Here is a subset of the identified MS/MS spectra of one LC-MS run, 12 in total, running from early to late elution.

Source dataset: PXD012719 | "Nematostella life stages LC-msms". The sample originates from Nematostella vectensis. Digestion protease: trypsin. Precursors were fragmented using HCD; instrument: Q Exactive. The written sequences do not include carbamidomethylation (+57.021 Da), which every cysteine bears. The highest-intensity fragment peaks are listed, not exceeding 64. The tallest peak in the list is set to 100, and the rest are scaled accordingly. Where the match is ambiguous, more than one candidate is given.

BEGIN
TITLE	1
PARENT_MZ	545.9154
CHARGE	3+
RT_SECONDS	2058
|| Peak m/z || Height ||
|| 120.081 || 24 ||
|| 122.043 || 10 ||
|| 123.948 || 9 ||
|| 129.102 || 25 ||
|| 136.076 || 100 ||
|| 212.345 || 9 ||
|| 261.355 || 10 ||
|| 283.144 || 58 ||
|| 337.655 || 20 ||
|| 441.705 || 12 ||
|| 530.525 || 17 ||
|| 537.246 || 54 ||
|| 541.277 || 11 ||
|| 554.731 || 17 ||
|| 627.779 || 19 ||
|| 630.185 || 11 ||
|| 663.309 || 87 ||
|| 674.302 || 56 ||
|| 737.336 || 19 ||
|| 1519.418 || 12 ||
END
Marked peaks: Imm-Y 136.076, y_11++ 663.309, a_2+ 283.144, y_5+ 674.302, y_4+ 537.246, Imm-F 120.081, y_5++ 337.655, y_10++ 627.779, y_9-H2O++ 554.731, y_7++ 441.705
Assignment: YFAKEDAHHTCTR [90%]

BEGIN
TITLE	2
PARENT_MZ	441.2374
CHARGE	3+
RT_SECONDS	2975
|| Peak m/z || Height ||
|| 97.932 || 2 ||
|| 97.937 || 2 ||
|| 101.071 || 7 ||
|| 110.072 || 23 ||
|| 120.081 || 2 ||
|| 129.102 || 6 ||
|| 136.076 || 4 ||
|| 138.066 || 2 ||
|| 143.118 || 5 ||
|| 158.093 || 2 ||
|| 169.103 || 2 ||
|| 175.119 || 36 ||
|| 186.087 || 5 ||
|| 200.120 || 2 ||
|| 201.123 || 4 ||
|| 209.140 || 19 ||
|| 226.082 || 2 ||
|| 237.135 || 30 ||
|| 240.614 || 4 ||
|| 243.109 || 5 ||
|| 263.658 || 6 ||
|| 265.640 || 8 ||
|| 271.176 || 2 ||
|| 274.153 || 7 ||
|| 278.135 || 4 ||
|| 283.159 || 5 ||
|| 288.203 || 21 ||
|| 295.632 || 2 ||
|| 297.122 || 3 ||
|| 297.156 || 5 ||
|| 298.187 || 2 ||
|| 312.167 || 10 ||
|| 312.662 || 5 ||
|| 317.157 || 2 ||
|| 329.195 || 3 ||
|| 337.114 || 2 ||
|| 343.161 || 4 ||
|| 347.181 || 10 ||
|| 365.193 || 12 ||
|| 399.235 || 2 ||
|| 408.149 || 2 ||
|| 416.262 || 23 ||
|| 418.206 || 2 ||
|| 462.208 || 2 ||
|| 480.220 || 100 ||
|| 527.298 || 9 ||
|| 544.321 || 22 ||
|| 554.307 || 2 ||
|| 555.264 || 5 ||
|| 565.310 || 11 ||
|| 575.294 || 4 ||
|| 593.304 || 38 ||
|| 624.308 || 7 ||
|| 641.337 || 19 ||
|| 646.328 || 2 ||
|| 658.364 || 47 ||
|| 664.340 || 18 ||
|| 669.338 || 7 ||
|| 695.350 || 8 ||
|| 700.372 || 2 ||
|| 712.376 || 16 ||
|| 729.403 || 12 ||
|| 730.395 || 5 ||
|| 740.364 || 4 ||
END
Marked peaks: b_4+ 480.220, y_5+ 658.364, b_5+ 593.304, y_1+ 175.119, b_2+ 237.135, Imm-H 110.072, y_3+ 416.262, y_4+ 544.321, y_2+ 288.203, y_5-NH3+ 641.337, a_2+ 209.140, b_6+ 664.340, y_6-NH3+ 712.376, b_3+ 365.193, y_6+ 729.403, a_5+ 565.310, b_3-H2O+ 347.181, y_4-NH3+ 527.298, Imm-Q 101.071, int. NQ 243.109, int. AN 186.087, b_5++ 297.156, b_4++ 240.614, b_5-H2O+ 575.294, int. VQD 343.161, y_2-NH3+ 271.176, y_1-NH3+ 158.093, y_3-NH3++ 200.120, y_3-NH3+ 399.235, b_4-H2O+ 462.208, b_6-H2O+ 646.328
Assignment: HVQDLANQQIR [99%]

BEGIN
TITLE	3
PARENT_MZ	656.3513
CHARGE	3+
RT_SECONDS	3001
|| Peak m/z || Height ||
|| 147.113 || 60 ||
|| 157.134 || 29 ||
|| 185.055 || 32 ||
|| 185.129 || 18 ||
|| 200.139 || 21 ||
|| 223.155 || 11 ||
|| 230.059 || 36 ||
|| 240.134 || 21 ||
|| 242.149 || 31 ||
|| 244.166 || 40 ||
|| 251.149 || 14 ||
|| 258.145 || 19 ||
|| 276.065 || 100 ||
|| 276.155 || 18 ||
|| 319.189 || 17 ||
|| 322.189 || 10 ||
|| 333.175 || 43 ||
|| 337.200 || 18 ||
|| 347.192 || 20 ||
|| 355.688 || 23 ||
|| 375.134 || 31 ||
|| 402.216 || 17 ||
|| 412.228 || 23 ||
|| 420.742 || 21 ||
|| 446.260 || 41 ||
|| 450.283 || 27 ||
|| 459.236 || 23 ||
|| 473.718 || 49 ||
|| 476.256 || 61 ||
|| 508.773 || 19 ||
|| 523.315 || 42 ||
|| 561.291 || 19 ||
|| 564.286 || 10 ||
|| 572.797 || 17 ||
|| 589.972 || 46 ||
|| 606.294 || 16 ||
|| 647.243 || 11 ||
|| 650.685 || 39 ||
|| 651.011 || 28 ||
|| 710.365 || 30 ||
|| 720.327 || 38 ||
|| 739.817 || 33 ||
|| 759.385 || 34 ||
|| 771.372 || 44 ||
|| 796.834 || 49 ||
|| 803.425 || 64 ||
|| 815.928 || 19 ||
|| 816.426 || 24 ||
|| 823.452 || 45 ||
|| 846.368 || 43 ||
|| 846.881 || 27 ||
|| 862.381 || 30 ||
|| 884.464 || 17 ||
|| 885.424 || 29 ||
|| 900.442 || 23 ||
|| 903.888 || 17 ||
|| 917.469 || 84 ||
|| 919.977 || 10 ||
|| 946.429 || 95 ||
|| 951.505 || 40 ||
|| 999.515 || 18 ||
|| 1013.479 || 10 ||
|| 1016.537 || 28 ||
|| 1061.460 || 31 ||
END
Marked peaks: y_9+ 917.469, y_8+ 803.425, b_8++ 476.256, y_1+ 147.113, y_16+++ 589.972, b_7+ 823.452, y_4+ 446.260, b_8+ 951.505, y_14++ 759.385, int. IQ 242.149, b_6+ 710.365, y_10+ 1016.537, b_4+ 450.283, y_15++ M+1 816.426, y_9-NH3+ 900.442, b_7++ 412.228, y_9++ 459.236, b_6++ 355.688, b_2+ 200.139, y_3+ 347.192, y_15++ 815.928, y_2-H2O+ 258.145, y_10++ 508.773, y_5+ 561.291, b_3+ 337.200, y_10-NH3+ 999.515, y_2+ 276.155, y_16++ 884.464, y_8++ 402.216, b_3-H2O+ 319.189, y_11++ 572.797, int. HI 251.149, int. HI-CO 223.155, int. AHI 322.189, y_17++ 919.977
Assignment: KAHIMEIQVNGGKDVAEK [99%]

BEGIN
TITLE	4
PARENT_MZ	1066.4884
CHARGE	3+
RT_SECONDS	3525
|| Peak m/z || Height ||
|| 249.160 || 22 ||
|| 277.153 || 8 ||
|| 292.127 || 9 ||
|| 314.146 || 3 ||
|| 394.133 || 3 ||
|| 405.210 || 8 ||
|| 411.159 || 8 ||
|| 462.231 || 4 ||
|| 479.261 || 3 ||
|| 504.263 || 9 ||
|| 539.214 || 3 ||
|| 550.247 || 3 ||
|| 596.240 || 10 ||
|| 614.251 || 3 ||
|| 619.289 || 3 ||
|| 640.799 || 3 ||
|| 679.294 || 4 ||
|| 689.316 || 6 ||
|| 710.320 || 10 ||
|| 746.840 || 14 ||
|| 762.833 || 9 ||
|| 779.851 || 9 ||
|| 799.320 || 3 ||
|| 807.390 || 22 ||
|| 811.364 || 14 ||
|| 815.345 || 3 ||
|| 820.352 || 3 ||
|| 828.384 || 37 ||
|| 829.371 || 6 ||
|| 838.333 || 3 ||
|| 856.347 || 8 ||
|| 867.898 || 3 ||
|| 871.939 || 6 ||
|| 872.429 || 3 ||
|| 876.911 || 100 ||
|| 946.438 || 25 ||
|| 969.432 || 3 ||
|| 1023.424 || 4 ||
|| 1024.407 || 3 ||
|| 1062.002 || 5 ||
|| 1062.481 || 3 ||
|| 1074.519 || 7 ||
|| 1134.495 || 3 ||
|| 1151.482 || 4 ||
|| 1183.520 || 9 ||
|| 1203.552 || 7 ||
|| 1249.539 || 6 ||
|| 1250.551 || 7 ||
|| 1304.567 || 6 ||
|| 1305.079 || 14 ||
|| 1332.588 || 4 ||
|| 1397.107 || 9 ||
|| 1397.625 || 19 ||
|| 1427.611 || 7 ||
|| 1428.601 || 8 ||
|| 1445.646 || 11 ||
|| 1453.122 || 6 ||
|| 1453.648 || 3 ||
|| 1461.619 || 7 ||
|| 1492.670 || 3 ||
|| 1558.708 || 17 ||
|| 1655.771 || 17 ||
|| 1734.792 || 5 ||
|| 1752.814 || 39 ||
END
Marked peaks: y_15++ 876.911, y_15+ 1752.814, y_14++ 828.384, b_10+ 946.438, a_2+ 249.160, y_13+ 1558.708, y_14+ 1655.771, y_27++ M+1 1305.079, b_17+ 1445.646, y_24++ 1183.520, int. YQ 292.127, y_4+ 504.263, y_13++ 779.851, y_29++ 1397.107, b_2+ 277.153, b_3+ 405.210, b_17-NH3+ 1428.601, b_17-H2O+ 1427.611, y_10+ 1203.552, y_9+ 1074.519, y_27++ 1304.567, y_15-H2O+ 1734.792, y_21++ 1062.002, y_11+ 1332.588, b_4+ 462.231, int. QGQ 314.146, int. PPPEE 550.247, y_15-H2O++ 867.898, y_5+ 619.289, y_18++ 969.432
Assignment: LYQGQGGQGGEGGAGGAPPPEEEKPTEDKDEL [90%]

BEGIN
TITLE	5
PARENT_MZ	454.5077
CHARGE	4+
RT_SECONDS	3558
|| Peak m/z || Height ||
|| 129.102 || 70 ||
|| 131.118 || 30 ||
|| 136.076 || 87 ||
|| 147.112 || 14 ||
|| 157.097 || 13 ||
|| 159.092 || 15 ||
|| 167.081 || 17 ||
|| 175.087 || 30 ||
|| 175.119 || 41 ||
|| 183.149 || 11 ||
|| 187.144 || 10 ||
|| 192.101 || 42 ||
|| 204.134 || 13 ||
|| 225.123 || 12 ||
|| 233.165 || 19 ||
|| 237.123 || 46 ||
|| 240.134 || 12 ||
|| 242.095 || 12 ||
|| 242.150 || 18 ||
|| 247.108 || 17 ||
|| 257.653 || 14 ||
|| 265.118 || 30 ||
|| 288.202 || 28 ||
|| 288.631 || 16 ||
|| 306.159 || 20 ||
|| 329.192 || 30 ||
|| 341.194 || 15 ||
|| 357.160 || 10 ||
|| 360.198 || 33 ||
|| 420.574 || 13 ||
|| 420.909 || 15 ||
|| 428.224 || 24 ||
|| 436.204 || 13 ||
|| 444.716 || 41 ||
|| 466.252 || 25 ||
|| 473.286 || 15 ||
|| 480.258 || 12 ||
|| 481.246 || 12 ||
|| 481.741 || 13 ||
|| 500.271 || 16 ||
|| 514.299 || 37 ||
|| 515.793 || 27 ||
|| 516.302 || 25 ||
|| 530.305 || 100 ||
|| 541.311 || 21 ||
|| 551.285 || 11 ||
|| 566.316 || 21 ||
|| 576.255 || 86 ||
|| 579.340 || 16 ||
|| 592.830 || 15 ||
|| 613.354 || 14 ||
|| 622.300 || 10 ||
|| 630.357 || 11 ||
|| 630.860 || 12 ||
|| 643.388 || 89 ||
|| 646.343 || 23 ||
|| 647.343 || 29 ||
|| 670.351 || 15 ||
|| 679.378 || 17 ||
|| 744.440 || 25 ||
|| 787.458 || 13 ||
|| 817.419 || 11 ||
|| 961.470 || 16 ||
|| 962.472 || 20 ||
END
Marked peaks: Imm-Y 136.076, y_1-H2O+ 129.102, y_9++ 515.793, y_10++ 566.316, b_4+ 500.271, y_11-H2O++ 592.830, y_1+ 147.112, b_5+ 613.354, y_6+ 787.458
Assignment: KLEELATGSVYHALRK [90%]
Probably mixed in: LQGVGSFEISHGK, charge 3, m/z 453.57; its peaks: y_2+ 204.134, b_2+ 242.150, y_3+ 341.194, y_4+ 428.224, y_5+ 541.311, y_6+ 670.351, y_7+ 817.419, y_9+ 961.470

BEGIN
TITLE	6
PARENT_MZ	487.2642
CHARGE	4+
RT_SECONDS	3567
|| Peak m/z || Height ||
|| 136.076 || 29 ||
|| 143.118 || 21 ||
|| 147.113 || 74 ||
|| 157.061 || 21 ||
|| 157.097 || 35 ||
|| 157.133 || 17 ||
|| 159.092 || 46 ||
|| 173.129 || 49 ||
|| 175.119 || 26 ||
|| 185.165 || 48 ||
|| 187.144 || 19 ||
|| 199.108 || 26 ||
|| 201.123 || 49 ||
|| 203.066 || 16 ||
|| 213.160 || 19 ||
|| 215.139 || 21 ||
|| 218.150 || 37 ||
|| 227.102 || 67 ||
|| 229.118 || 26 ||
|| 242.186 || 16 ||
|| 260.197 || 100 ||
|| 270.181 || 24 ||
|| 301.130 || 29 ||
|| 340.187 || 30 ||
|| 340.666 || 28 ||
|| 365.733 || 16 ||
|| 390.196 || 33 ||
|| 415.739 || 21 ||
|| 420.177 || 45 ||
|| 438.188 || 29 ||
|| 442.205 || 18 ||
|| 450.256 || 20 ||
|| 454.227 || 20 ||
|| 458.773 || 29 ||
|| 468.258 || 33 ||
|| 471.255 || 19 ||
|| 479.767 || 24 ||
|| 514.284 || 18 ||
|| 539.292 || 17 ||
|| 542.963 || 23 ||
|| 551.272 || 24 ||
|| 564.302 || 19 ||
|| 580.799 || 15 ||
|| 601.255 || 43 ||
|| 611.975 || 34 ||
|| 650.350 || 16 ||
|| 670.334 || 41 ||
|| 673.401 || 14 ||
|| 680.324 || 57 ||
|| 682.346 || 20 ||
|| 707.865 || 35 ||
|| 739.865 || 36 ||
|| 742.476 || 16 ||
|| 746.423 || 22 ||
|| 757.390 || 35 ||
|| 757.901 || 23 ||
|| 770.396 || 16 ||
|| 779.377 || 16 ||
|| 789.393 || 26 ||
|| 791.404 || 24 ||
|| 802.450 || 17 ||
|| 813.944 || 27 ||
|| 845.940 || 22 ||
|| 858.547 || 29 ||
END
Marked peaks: y_2+ 260.197, y_1+ 147.113, Imm-W 159.092, y_11++ 739.865, y_11-CH4SO++ 707.865, b_2+ 157.097, y_13-CH4SO++ 813.944, y_12++ 789.393, int. GVL 270.181, y_13++ 845.940, y_10++ 682.346, y_13+++ 564.302, y_10-CH4SO++ 650.350, y_2-H2O+ 242.186
Assignment: VGVLVDNKM(ox)QM(ox)RPWLK [90%]
Probably mixed in: HYHLLDPESYGK, charge 3, m/z 486.90; its peaks: b_2+ 301.130, b_3+ 438.188, y_4+ 454.227, b_4+ 551.272, y_6+ 680.324

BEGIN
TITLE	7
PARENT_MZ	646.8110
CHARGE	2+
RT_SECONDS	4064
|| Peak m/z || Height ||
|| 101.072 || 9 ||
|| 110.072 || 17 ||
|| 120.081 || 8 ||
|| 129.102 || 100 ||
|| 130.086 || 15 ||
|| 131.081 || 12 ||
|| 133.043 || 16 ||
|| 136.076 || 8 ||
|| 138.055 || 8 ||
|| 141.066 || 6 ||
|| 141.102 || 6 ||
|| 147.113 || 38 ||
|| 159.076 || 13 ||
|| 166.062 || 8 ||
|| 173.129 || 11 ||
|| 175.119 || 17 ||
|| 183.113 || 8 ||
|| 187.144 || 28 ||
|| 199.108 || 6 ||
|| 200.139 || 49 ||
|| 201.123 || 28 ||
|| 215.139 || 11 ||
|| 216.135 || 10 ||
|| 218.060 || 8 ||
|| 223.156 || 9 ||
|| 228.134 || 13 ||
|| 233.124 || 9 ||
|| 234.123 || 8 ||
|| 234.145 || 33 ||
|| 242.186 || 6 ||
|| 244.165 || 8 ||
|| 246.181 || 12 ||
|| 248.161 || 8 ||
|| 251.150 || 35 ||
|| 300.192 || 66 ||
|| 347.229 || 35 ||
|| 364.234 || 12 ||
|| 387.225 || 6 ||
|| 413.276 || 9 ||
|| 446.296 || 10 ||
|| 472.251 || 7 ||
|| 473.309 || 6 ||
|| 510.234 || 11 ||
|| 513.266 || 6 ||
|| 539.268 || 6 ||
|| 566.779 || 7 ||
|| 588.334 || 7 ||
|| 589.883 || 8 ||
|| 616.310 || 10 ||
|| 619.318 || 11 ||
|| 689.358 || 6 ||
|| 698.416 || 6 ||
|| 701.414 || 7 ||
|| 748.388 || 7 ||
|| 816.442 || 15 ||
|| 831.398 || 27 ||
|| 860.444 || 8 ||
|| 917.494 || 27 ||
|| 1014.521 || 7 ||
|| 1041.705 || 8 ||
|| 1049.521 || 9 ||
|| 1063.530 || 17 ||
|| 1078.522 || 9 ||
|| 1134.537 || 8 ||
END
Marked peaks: y_1-H2O+ 129.102, y_1+ 147.113, y_8+ 917.494, Imm-C(cam) 133.043, y_7+ 816.442, y_1-NH3+ 130.086, b_2+ 159.076, y_2+ 246.181, a_2+ 131.081, y_10+ 1134.537, y_5+ 588.334, y_6+ 701.414, y_4+ 473.309, b_2-H2O+ 141.066, y_9++ 539.268
Assignment: ASGCTDLDNIVK [99%]

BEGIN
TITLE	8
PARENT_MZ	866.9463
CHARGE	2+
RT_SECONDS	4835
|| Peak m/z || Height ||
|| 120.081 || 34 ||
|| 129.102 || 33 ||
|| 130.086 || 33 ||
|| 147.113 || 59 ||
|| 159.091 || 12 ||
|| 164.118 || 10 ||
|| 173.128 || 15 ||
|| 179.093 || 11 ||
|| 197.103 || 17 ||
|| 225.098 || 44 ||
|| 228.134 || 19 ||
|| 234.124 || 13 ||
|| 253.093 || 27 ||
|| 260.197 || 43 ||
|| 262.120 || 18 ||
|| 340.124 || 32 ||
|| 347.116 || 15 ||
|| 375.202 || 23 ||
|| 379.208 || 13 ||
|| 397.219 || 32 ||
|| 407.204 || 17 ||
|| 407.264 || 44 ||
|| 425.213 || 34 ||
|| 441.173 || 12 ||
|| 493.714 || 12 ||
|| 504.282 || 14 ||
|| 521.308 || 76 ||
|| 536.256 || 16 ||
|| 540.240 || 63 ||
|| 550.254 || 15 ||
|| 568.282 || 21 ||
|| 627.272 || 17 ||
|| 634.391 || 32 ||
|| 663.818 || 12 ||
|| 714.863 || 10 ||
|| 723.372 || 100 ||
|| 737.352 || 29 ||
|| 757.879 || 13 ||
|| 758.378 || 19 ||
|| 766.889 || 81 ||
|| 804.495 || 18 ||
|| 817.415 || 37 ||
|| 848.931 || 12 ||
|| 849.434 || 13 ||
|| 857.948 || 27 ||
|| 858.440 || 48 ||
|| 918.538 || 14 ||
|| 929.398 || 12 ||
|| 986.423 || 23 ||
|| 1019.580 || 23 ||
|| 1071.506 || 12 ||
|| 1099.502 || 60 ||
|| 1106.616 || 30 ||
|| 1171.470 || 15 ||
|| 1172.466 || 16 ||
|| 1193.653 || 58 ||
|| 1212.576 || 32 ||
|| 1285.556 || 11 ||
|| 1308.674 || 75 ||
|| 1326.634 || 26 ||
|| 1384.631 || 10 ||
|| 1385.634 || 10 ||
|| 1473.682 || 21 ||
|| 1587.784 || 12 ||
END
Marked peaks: y_13++ 723.372, y_14++ 766.889, y_4+ 521.308, y_12+ 1308.674, b_5+ 540.240, b_11+ 1099.502, y_1+ 147.113, y_11+ 1193.653, prec-NH3++ 858.440, y_3+ 407.264, int. SH 225.098, y_2+ 260.197, y_15++ 817.415, Imm-F 120.081, b_4+ 425.213, y_1-H2O+ 129.102, y_1-NH3+ 130.086, int. SHD 340.124, a_4+ 397.219, b_12+ 1212.576, y_5+ 634.391, y_10+ 1106.616, b_14++ 737.352, int. HD 253.093, prec-H2O++ 857.948, b_13+ 1326.634, b_10+ 986.423, int. INF 375.202, y_9+ 1019.580, b_14+ 1473.682, int. IN 228.134, y_14-NH3++ 758.378, y_7+ 804.495, int. NF 262.120, int. SH-CO 197.103, b_6+ 627.272, b_4-H2O+ 407.204, a_2+ 173.128, b_11++ 550.254, y_4-NH3+ 504.282, y_8+ 918.538, y_14-H2O++ 757.879, int. NF-CO 234.124, a_11+ 1071.506, b_9+ 929.398, int. TSHD 441.173, b_10++ 493.714, b_13++ 663.818, y_13-NH3++ 714.863
Assignment: VTSHDSSTNGLINFIK [99%]

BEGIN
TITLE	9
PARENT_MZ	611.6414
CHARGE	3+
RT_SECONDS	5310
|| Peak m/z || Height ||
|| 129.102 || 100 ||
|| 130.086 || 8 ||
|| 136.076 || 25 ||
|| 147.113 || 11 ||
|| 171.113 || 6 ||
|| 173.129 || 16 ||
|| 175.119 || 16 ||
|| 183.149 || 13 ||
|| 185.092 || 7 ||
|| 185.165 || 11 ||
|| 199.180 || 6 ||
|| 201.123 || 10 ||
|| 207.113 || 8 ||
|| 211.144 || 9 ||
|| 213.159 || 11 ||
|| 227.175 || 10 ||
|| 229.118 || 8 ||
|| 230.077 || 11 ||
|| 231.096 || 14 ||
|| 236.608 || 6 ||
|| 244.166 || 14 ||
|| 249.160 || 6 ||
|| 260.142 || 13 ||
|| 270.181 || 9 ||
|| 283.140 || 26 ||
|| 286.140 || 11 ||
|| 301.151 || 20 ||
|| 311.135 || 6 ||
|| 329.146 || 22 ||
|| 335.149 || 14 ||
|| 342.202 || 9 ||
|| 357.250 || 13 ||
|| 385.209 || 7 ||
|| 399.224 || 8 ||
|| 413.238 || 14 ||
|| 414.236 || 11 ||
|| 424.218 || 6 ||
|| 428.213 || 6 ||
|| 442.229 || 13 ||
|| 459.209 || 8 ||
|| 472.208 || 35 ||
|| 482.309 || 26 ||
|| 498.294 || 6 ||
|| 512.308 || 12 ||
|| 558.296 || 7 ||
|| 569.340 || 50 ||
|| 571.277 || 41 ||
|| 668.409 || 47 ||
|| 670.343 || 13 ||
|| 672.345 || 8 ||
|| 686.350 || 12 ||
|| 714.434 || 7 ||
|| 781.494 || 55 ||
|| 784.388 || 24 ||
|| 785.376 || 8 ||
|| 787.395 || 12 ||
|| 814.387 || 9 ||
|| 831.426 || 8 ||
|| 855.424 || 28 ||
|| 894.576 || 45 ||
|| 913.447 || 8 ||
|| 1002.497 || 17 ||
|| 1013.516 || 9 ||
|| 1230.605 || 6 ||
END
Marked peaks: y_4+ 571.277, y_3+ 472.208, y_7+ 855.424, y_6+ 784.388, y_8+ 1002.497, y_1+ 175.119, y_2+ 335.149, b_2+ 260.142, y_5+ 670.343, y_13++ 787.395, y_4++ 286.140, int. LDL 342.202, y_11++ 672.345, b_7+ 831.426, int. TELD 459.209, y_9++ 558.296, y_3++ 236.608, y_7++ 428.213, y_10+ 1230.605
Assignment: MKTELDLFANVVHCR [99%]

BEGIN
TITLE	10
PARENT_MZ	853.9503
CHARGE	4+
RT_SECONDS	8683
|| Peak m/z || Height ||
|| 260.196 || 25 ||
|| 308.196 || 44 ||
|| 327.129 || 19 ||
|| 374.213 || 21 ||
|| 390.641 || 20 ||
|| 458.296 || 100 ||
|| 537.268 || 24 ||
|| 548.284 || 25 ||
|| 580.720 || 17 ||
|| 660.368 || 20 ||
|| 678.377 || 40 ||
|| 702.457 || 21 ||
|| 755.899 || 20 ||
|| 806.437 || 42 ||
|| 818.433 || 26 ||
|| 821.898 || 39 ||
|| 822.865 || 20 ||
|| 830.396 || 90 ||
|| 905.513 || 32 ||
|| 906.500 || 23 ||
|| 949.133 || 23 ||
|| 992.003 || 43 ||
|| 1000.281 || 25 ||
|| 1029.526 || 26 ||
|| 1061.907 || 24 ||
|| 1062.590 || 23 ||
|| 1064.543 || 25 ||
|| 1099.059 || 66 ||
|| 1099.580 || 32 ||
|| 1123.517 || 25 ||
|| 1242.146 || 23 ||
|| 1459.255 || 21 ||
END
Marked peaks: y_4+ 458.296, y_19++ 1099.059, int. PPI 308.196, y_17++ 992.003, y_7+ 806.437, y_6+ 678.377, y_8+ 905.513, b_21-H2O++ 1099.580, b_8+ 818.433, y_2+ 260.196, y_29+++ 1061.907, b_5+ 537.268, y_6-H2O+ 660.368, b_3+ 327.129
Assignment: NDPPIPLAIVDATIESELAQKYEVQGYPTLK [90%]

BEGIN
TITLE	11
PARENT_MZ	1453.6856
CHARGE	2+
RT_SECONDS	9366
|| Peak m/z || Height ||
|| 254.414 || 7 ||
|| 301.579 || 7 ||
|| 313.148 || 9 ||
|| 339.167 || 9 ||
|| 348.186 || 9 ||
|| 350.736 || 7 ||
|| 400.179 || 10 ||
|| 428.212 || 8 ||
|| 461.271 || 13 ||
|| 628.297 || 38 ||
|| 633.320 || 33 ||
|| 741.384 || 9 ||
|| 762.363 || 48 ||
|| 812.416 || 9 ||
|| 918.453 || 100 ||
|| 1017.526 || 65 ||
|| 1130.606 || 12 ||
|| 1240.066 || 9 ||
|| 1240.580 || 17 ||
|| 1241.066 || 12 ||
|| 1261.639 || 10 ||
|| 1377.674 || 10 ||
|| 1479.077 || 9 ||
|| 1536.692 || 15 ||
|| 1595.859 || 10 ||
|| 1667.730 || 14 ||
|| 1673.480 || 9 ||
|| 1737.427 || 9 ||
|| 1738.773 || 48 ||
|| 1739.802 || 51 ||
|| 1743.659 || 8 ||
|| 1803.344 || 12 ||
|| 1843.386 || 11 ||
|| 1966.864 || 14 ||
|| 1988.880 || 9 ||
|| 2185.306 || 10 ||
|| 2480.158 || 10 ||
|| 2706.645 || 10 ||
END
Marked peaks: y_9+ 918.453, y_10+ 1017.526, y_7+ 762.363, y_16+ 1738.773, y_6+ 633.320, y_14+ 1536.692, y_18+ 1966.864, y_15+ 1667.730, y_4+ 461.271, y_11+ 1130.606, y_12+ 1261.639, int. PTNS 400.179, b_19+ 1988.880, int. PTN 313.148, y_23++ 1240.066, b_4-H2O+ 339.167, y_3+ 348.186, b_5+ 428.212
Assignment: EGGLAPTNSLDIAMCDMIVGVEGDLNSK [90%]

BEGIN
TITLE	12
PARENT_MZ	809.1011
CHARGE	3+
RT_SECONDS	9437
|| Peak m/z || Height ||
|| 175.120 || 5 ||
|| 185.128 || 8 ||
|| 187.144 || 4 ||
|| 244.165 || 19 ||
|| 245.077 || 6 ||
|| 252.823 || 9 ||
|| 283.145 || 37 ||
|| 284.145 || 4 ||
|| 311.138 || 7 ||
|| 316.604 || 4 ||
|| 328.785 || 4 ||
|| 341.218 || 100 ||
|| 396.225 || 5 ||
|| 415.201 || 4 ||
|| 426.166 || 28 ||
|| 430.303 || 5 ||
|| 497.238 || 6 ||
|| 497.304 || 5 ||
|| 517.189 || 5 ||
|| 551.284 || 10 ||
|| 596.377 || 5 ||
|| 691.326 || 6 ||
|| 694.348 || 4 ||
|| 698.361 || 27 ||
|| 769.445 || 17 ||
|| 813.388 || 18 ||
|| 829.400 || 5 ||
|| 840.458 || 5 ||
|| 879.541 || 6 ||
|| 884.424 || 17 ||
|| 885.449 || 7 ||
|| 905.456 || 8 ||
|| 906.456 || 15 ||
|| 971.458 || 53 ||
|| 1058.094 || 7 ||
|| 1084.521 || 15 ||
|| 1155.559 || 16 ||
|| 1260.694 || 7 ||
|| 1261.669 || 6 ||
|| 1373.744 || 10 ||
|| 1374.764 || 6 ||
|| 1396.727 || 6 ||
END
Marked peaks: y_3+ 341.218, y_2+ 244.165, y_7+ 769.445, b_11+ 1155.559, y_16-H2O++ 906.456, b_10+ 1084.521, b_2+ 185.128, b_6+ 596.377, b_5+ 497.304
Assignment: ALAQLVEDEDALQFLSDIIPPK [90%]